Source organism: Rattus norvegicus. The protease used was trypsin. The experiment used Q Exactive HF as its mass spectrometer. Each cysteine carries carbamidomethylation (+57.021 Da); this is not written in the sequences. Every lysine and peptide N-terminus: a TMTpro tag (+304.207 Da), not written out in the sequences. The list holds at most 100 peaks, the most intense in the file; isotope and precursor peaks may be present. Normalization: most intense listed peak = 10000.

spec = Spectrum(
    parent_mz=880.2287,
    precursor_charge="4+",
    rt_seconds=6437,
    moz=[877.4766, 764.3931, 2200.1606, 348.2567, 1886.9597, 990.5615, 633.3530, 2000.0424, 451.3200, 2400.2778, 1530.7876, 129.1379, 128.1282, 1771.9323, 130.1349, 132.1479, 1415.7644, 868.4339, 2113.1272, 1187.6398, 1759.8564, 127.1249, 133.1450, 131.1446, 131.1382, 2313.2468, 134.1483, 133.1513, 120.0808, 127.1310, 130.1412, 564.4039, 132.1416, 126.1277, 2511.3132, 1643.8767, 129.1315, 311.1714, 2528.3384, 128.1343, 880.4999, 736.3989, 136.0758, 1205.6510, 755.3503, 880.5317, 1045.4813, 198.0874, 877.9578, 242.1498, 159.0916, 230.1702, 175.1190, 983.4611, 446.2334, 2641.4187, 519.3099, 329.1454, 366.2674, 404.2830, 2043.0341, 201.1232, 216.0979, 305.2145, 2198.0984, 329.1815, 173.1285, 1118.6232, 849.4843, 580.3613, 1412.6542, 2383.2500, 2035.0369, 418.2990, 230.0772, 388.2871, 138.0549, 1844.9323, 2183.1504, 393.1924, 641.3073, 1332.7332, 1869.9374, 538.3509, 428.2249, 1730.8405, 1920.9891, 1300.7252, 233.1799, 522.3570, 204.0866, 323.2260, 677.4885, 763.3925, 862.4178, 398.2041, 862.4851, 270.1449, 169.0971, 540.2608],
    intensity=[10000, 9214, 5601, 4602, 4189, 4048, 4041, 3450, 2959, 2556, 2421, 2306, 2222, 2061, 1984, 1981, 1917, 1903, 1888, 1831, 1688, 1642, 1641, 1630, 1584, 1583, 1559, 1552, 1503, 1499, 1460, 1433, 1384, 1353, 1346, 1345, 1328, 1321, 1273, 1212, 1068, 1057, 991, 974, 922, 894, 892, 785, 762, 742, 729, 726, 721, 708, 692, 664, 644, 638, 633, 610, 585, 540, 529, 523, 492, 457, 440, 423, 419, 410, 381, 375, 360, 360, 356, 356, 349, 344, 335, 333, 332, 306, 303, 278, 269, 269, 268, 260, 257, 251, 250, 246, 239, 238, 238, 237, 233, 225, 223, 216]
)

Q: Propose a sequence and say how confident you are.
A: VDNMIIQSISLLDQLDKDINTFSMR (prob. 99%)

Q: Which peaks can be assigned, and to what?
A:
120.0808	imm. F
126.1277	reporter ion
127.1249	reporter ion
127.1310	reporter ion
128.1282	reporter ion
128.1343	reporter ion
129.1315	reporter ion
129.1379	reporter ion
130.1349	reporter ion
130.1412	reporter ion
131.1382	reporter ion
131.1446	reporter ion
132.1416	reporter ion
132.1479	reporter ion
133.1450	reporter ion
133.1513	reporter ion
134.1483	reporter ion
173.1285	int SI-CO
175.1190	y1
198.0874	int QS-H2O
201.1232	int SI
216.0979	int QS
230.0772	int DN
242.1498	int IQ
305.2145	tag ion
311.1714	int IQS-H2O
329.1815	int IQS
393.1924	y3
404.2830	b1
519.3099	b2
540.2608	y4
633.3530	b3
641.3073	y5
736.3989	a4
755.3503	y6
764.3931	b4
849.4843	a5
868.4339	y7
877.4766	b5
877.9578	y12-NH3 2+
983.4611	y8
990.5615	b6
1118.6232	b7
1187.6398	b8-H2O
1205.6510	b8
1300.7252	b9-H2O
1415.7644	y9
1530.7876	y10
1643.8767	y11
1771.9323	y12
1869.9374	y13-NH3
1886.9597	y13
2000.0424	y14
2113.1272	y15
2183.1504	y16-NH3
2200.1606	y16
2313.2468	y17
2383.2500	y18-NH3
2400.2778	y18
2511.3132	y19-NH3
2528.3384	y19
2641.4187	y20

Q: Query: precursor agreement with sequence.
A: m/z (calc) = 880.2277; error = +1.1 ppm.

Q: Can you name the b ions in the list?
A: b1, b2, b3, b4, b5, b6, b7 and b8.